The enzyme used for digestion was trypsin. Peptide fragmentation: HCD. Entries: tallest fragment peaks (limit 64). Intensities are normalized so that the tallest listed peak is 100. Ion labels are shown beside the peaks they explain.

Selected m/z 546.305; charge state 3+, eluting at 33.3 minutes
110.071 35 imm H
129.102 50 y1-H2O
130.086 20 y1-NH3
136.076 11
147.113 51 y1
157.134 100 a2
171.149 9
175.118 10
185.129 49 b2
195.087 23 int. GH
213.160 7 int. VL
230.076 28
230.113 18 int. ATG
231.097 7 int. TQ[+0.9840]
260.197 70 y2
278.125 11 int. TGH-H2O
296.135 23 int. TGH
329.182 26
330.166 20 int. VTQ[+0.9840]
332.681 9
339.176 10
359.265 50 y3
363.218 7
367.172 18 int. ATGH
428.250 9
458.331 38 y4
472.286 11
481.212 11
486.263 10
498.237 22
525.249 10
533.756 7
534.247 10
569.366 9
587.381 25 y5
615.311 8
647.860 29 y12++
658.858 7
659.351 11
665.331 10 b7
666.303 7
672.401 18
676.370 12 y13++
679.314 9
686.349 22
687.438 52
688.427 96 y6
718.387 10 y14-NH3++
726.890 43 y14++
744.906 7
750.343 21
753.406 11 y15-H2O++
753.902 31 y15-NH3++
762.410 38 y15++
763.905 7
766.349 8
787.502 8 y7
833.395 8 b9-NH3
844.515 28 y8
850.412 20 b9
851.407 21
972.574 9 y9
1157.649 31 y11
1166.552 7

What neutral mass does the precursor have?
The value is 1635.893 Da, the product of (m/z − 1.00728) and 3.

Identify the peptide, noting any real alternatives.
* IATGHGQQGVTQ[+0.9840]VVLK - secure, 99%